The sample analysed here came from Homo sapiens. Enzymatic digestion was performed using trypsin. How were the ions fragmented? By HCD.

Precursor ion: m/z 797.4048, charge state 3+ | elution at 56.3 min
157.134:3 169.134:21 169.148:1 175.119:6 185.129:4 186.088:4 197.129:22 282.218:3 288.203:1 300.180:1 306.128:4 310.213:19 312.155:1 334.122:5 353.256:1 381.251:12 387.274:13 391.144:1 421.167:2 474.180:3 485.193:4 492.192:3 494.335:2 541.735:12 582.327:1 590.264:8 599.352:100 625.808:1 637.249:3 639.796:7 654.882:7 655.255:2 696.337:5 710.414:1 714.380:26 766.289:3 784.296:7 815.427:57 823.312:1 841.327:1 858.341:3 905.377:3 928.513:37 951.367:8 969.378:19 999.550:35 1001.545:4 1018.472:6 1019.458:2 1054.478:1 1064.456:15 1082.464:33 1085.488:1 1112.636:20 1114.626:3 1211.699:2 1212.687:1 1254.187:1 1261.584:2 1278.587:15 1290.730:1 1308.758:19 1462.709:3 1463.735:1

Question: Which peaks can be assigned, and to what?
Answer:
  175.119 y1 +R
  288.203 y2 +I
  387.274 y3 +V
  599.352 y5 +PD
  300.180 y5^2+
  714.380 y6 +D
  815.427 y7 +T
  928.513 y8 +I
  999.550 y9 +A
  1112.636 y10 +L
  1211.699 y11 +V
  1308.758 y12 +P
  654.882 y12^2+
  334.122 b2 +M[Oxidation]W
  391.144 b3 +G
  492.192 b4 +T
  655.255 b5 +Y
  784.296 b6 +E
  841.327 b7 +G
  969.378 b8 +Q
  1082.464 b9 +L
  1278.587 b11 +PV
  1462.709 b13 +LA
  582.327 y5-NH3
  474.180 b4-H2O
  637.249 b5-H2O
  766.289 b6-H2O
  823.312 b7-H2O
  905.377 b8-CH4SO
  951.367 b8-H2O
  1018.472 b9-CH4SO
  1064.456 b9-H2O
  306.128 a2
  157.134 int. LA-CO
  169.134 int. PV-CO
  185.129 int. LA
  186.088 int. GQ
  197.129 int. PV
  310.213 int. LPV
  312.155 int. PDV
  381.251 int. PVLA
  494.335 int. PVLAI

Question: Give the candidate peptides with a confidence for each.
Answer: M[Oxidation]WGTYEGQLPVLAITDPDVIR (good)

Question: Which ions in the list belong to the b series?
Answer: b2, b3, b4, b5, b6, b7, b8, b9, b11 and b13.

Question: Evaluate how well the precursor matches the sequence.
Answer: A theoretical m/z of 797.4069 puts the error at -2.6 ppm.